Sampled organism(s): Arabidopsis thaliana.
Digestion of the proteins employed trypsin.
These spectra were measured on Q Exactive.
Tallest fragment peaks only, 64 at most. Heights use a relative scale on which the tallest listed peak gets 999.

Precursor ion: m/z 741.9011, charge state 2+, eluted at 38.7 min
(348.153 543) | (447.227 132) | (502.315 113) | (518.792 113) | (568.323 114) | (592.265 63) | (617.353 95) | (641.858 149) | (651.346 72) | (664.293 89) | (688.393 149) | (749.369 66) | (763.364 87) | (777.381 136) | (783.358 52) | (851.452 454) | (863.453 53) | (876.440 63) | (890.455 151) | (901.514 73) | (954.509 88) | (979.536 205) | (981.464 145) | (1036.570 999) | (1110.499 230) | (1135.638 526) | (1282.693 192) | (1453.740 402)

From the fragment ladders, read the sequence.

Precursor m/z 741.9011, charge 2+, neutral mass 1481.788 Da.

y ladder, starting at 19.018 for water plus a proton, read from the C-terminus:
y? 502.315: +483.297 = a stretch that the mass alone does not identify
y? 617.353: +115.038 = D
y? 688.393: +71.040 = A
y? 851.452: +163.059 = Y
y? 979.536: +128.084 = K
y? 1036.570: +57.034 = G
y? 1135.638: +99.068 = V
y? 1282.693: +147.055 = F
Last y ion to MH+: 200.10 = a gap consistent with L/I + S, or T + V

Reading from the N-terminal end, the b series starts at a proton (1.007):
b? 348.153: +347.146 = a stretch that the mass alone does not identify
b? 447.227: +99.074 = V
b? 981.464: +534.237 = a stretch that the mass alone does not identify
b? 1110.499: +129.035 = E
Last b ion to whole peptide (MH+, less water): 354.29 = a stretch that the mass alone does not identify

Result: [200.10 Da]FVGKYADE[354.29 Da], incomplete where a mass is shown.

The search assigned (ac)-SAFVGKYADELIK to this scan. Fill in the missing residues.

(ac)-SA weighs 200.080, for the gap of 200.10.
LIK weighs 354.263, for the gap of 354.29.
Its calculated mass is 1481.777 Da, and the precursor gives 1481.788.

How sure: near certain
Peaks accounted for: 348.153 b3, 447.227 b4, 502.315 y4, 518.792 y9^2+, 568.323 y10^2+, 617.353 y5, 641.858 y11^2+, 688.393 y6, 777.381 b7-H2O, 851.452 y7, 979.536 y8, 981.464 b9, 1036.570 y9, 1110.499 b10, 1135.638 y10, 1282.693 y11